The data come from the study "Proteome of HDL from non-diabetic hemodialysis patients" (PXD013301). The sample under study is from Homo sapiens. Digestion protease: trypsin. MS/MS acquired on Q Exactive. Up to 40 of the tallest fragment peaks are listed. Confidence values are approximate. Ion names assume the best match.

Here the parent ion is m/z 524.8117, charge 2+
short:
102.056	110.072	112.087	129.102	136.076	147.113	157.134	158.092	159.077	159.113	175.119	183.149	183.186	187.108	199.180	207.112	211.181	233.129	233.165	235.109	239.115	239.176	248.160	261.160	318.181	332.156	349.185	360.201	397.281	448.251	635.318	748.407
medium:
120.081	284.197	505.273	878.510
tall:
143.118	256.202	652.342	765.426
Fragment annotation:
175.119 y1
652.342 y5
765.426 y6
878.510 y7
284.197 b2
397.281 b3
158.092 y1-NH3
635.318 y5-NH3
748.407 y6-NH3
143.118 a1
256.202 a2
349.185 internal KYG
102.056 imm E
112.087 imm R-NH3
136.076 imm Y
Matches:
- (cam)-ILLKYGER: strong
Modifications: carbamidomethylation on the N-terminus; Elemental formula: C48H81N13O13; Theoretical neutral mass: 1047.6077 Da; Error: +1.1 ppm; Share of listed intensity explained: 80%; Bonds covered: 4 of 7; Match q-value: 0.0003; From protein: NACHT, LRR and PYD domains-containing protein 4 (NLRP4, Q96MN2); Precursor neutral mass: 1047.609 Da